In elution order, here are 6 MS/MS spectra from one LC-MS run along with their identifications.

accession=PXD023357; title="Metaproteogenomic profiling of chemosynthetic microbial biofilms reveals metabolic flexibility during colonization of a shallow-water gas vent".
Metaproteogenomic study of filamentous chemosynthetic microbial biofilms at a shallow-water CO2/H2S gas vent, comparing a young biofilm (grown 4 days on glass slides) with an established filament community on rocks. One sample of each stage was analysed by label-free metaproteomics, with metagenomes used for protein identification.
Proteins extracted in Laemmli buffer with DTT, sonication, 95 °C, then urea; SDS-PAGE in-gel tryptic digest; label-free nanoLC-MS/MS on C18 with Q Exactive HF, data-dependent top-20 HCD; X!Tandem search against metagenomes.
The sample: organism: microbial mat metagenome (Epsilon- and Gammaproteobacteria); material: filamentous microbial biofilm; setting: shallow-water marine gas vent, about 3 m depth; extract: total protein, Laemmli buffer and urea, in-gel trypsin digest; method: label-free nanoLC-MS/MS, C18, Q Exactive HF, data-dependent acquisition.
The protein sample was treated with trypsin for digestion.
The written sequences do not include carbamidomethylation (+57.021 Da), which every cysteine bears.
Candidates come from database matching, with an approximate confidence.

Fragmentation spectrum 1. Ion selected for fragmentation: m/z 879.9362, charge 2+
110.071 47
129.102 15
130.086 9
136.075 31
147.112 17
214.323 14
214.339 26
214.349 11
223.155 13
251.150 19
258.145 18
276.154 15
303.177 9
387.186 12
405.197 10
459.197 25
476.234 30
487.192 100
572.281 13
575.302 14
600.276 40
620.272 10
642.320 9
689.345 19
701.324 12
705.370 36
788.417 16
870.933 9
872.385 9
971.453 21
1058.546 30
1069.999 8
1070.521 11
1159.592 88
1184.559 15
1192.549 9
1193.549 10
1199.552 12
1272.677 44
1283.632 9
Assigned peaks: 147.112 y1 +K; 276.154 y2 +E; 405.197 y3 +E; 476.234 y4 +A; 575.302 y5 +V; 689.345 y6 +N; 788.417 y7 +V; 1058.546 y10 +GNV; 1159.592 y11 +T; 1272.677 y12 +I; 705.370 y13 2+ +H; 487.192 b4; 600.276 b5 +I; 701.324 b6 +T; 872.385 b8 +GN; 971.453 b9 +V; 1070.521 b10 +V; 1184.559 b11 +N; 1283.632 b12 +V; 642.320 b12 2+; 129.102 y1-H2O; 130.086 y1-NH3; 258.145 y2-H2O; 387.186 y3-H2O; 459.197 a4; 572.281 a5; 870.933 prec-H2O 2+; 223.155 HI-CO internal; 251.150 HI internal; 110.071 immonium H; 136.075 immonium Y
Ranked matches:
1. DAYHITGNVVNVAEEK	confident

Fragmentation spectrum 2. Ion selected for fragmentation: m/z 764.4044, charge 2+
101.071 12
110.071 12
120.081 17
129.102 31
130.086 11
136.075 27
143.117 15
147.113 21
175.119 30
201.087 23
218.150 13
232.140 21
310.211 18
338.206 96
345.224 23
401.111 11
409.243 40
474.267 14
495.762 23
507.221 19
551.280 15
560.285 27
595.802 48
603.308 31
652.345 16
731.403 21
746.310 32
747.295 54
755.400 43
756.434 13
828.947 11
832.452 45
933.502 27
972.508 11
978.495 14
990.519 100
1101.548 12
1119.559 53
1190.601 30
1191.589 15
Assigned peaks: 175.119 y1 +R; 232.140 y2 +G; 345.224 y3 +L; 474.267 y4 +E; 603.308 y5 +E; 731.403 y6 +K; 832.452 y7 +T; 933.502 y8 +T; 990.519 y9 +G; 495.762 y9 2+; 1119.559 y10 +E; 560.285 y10 2+; 1190.601 y11 +A; 595.802 y11 2+; 652.345 y12 2+ +L; 338.206 b3 +(pyro)-QLL; 409.243 b4 +A; 972.508 y9-H2O; 1101.548 y10-H2O; 551.280 y10-H2O 2+; 310.211 a3; 755.400 prec-H2O 2+; 201.087 AE internal; 101.071 immonium Q
Ranked matches:
1. (pyro)-QLLAEGTTKEELGR	probable
2. (pyro)-QLLAEGTTKEEIGR	unlikely
Mass alone cannot separate the I and L versions.

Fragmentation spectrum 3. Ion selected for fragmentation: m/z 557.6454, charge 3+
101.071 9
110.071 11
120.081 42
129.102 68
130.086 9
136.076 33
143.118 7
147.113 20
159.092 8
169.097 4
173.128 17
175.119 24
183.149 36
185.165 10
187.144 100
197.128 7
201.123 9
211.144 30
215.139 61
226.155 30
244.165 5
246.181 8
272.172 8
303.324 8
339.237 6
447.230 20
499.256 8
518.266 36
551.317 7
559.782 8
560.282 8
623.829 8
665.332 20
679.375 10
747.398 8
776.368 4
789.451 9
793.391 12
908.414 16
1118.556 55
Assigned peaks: 175.119 y1 +R; 447.230 y4 +SAN; 518.266 y5 +A; 665.332 y6 +F; 793.391 y7 +Q; 908.414 y8 +D; 1118.556 y10 +PI; 559.782 y10 2+; 623.829 y11 2+ +K; 215.139 b2 +TL; 776.368 y7-NH3; 197.128 b2-H2O; 187.144 a2; 183.149 LP-CO internal; 211.144 LP internal; 226.155 PK internal; 339.237 LPK internal; 551.317 PKPID internal; 679.375 PKPIDQ internal; 101.071 immonium Q; 120.081 immonium F; 560.282 y10 2+ isotope
Ranked matches:
1. TLLPKPIDQFASANR	confident

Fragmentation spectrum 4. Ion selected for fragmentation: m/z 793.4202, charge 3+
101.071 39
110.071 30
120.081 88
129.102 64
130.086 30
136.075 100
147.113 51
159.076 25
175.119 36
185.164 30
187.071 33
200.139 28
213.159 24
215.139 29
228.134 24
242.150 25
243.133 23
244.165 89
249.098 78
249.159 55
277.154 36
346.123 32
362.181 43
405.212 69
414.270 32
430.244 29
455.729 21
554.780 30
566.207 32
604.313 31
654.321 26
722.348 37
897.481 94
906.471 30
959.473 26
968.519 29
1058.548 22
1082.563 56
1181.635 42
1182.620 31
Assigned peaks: 147.113 y1 +K; 959.473 y9; 1058.548 y10 +V; 249.098 b2 +(pyro)-QH; 362.181 b3 +L; 554.780 b10 2+; 604.313 b11 2+ +V; 129.102 y1-H2O; 130.086 y1-NH3; 101.071 immonium Q; 110.071 immonium H
Ranked matches:
1. (pyro)-QHLLDNPHLGVIVNAANEEAIK	probable

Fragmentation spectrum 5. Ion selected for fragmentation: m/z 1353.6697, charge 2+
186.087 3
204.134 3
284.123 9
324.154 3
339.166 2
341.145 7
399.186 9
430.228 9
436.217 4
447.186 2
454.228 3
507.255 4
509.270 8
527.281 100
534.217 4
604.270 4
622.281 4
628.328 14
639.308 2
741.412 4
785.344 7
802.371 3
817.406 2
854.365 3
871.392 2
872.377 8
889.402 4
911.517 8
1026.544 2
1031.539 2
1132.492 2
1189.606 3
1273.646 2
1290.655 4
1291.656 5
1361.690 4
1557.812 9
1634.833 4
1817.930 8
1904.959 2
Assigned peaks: 204.134 y2 +GK; 430.228 y4 +PE; 527.281 y5 +P; 628.328 y6 +T; 741.412 y7 +L; 911.517 y9 +GI; 1026.544 y10 +D; 1189.606 y11 +Y; 1290.655 y12 +T; 1361.690 y13 +A; 1557.812 y15 +PV; 1817.930 y17 +PY; 1904.959 y18 +S; 186.087 b2 +AN; 639.308 b7; 802.371 b8 +Y; 889.402 b9 +S; 509.270 y5-H2O; 339.166 b4-NH3; 436.217 b5-NH3; 507.255 b6-NH3; 622.281 b7-NH3; 785.344 b8-NH3; 871.392 b9-H2O; 872.377 b9-NH3; 1132.492 b11-NH3; 284.123 PAD internal; 324.154 PPE internal; 341.145 GPAD internal; 447.186 PADY internal; 534.217 PADYS internal; 1291.656 y12 isotope
Ranked matches:
1. ANLGPADYSPYPVATYDGILTPPEGK	probable

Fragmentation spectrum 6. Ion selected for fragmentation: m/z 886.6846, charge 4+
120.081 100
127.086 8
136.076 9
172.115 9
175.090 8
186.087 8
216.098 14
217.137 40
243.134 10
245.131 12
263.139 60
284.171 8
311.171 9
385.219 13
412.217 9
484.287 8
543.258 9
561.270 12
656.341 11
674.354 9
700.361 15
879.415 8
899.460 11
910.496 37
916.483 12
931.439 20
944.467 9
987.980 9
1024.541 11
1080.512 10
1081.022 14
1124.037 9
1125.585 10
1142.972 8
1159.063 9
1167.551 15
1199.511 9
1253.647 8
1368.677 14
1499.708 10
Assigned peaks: 284.171 y2 +HK; 385.219 y3 +T; 484.287 y4 +V; 700.361 y6 +SE; 910.496 y8 +PL; 1024.541 y9 +N; 1125.585 y10 +T; 1253.647 y11 +Q; 1368.677 y12 +D; 1499.708 y13 +M; 931.439 y16 2+ +SQF; 987.980 y17 2+ +L; 1080.512 y19 2+ +GQ; 1124.037 y20 2+ +S; 1167.551 y21 2+ +S; 245.131 b2 +MI; 561.270 b5 +TNT; 674.354 b6 +I; 916.483 b8 +LE; 879.415 y15-NH3 2+; 543.258 b5-H2O; 656.341 b6-H2O; 899.460 b8-NH3; 217.137 a2; 186.087 GQ internal; 216.098 TN internal; 243.134 LE internal; 412.217 NPLS internal; 120.081 immonium F; 1081.022 y19 2+ isotope
Ranked matches:
1. MITNTILEFFSSGQLSQFMDQTNPLSEVTHK	confident